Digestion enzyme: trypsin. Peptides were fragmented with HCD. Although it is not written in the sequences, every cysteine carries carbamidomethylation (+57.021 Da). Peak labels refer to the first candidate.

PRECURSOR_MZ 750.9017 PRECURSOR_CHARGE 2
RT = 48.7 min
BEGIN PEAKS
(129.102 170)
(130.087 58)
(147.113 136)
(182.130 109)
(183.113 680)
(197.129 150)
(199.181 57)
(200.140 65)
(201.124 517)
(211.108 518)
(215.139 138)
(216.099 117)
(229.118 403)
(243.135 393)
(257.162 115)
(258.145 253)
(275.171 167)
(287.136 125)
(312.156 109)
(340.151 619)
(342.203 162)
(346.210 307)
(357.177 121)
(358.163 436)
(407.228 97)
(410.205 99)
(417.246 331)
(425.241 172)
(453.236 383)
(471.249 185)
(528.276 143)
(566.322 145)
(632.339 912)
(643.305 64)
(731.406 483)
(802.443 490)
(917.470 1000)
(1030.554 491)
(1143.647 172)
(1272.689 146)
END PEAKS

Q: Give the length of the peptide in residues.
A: Residues: 14.

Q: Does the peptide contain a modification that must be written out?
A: Affirmative: deamidation on Q1.

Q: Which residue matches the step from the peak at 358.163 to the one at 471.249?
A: The gap comes to 113.086. The residue that fits is leucine or isoleucine (L/I), residue mass 113.084.

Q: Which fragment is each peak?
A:
  129.102 y1-H2O
  130.087 y1-NH3
  147.113 y1
  201.124 a2
  211.108 b2-H2O
  215.139 internal-EL-CO
  216.099 internal-SQ
  229.118 b2
  243.135 internal-EL
  257.162 y2-H2O
  258.145 y2-NH3
  275.171 y2
  287.136 internal-SQA
  340.151 b3-H2O
  342.203 internal-VEL
  346.210 y3
  358.163 b3
  417.246 y4
  453.236 b4-H2O
  471.249 b4
  528.276 y5-NH3
  566.322 b5-H2O
  632.339 y6
  731.406 y7
  802.443 y8
  917.470 y9
  1030.554 y10
  1143.647 y11
  1272.689 y12

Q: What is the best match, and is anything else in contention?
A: Q(+0.98)VELLDAVSQAAQK - 0.99